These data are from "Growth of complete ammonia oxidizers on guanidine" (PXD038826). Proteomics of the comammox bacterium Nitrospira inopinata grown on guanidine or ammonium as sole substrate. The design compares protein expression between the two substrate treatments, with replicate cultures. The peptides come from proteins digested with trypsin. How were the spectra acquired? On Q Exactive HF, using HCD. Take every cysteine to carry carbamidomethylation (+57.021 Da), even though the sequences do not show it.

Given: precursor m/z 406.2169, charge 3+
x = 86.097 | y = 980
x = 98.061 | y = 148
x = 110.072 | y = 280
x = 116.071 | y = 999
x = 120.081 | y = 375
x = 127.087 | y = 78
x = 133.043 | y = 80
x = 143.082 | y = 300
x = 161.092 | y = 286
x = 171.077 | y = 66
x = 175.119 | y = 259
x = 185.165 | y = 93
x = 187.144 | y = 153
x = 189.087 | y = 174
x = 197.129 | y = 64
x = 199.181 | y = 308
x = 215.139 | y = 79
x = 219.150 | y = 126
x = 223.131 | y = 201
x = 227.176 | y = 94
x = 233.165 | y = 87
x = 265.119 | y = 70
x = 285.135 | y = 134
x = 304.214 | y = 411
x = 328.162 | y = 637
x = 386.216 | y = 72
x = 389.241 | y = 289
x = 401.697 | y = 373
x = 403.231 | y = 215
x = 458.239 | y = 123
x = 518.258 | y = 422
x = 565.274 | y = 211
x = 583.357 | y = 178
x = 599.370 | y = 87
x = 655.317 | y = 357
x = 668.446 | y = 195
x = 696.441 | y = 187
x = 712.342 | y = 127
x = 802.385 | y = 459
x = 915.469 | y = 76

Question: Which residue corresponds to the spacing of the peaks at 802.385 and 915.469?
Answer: The residue matching the gap of 113.084 is leucine or isoleucine (L/I), residue mass 113.084.

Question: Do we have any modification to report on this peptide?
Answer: None.

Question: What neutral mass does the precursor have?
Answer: 1215.629 Da, from (m/z − 1.00728) × 3.

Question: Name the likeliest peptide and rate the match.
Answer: STLIFHDVER (99%)

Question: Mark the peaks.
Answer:
mz,ion
86.10,Imm-L/I
110.07,Imm-H
120.08,Imm-F
161.09,a2+
171.08,b2-H2O+
175.12,y1+
187.14,internal TL-CO
189.09,b2+
197.13,internal TL-H2O
199.18,internal LI-CO
215.14,internal TL
227.18,internal LI
285.14,internal FH
328.16,y5++
401.70,y6++
403.23,y3+
458.24,y7++
518.26,y4+
655.32,y5+
802.39,y6+
915.47,y7+